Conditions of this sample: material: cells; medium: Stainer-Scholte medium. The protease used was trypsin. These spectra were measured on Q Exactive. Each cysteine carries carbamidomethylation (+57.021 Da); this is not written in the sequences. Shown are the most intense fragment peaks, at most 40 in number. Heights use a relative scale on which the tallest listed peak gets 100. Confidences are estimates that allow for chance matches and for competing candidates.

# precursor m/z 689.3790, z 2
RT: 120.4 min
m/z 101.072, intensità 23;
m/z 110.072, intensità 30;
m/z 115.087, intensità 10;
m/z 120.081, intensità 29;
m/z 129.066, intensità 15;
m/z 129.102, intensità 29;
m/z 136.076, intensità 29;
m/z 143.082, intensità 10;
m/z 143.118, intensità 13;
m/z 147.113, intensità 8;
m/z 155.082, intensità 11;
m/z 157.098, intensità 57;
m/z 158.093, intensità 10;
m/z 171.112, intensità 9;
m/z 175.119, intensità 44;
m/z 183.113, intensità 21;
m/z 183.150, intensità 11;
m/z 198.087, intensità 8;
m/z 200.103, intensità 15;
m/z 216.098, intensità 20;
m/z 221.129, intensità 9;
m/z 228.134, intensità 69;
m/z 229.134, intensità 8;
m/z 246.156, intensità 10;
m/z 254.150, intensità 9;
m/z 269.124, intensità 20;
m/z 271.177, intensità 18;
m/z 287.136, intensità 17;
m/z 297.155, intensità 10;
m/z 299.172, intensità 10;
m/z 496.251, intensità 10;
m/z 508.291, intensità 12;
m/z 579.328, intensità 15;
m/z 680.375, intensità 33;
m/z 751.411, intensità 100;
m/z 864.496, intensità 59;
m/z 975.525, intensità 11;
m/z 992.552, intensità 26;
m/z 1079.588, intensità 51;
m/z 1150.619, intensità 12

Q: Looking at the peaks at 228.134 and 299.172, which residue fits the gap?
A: A gap of 71.038 fits alanine (A), residue mass 71.037.

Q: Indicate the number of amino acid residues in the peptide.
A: The peptide has 14 residues.

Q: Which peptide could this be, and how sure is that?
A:
1) VGAASQIATAYVAR (prob. 0.99)

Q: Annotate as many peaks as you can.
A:
immonium Q 101.072
int. AA-CO 115.087
int. GA 129.066
a(2)+ 129.102
immonium Y 136.076
int. AA 143.082
int. VA-CO 143.118
b(2)+ 157.098
y(1)-NH3+ 158.093
int. VA 171.112
y(1)+ 175.119
int. SQ-H2O 198.087
int. GAA 200.103
int. SQ 216.098
b(3)+ 228.134
y(2)-NH3+ 229.134
y(2)+ 246.156
int. ASQ-H2O 269.124
a(4)+ 271.177
int. ASQ 287.136
b(4)+ 299.172
b(6)-H2O+ 496.251
y(4)+ 508.291
y(5)+ 579.328
y(6)+ 680.375
y(7)+ 751.411
y(8)+ 864.496
y(9)-NH3+ 975.525
y(9)+ 992.552
y(10)+ 1079.588
y(11)+ 1150.619

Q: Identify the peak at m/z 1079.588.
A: That's y(10)+ at m/z 1079.588, in other words the last 10 residues (SQIATAYVAR), charge 1+.

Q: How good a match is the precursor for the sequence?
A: Calculation gives m/z 689.3779, hence an error of +1.6 ppm.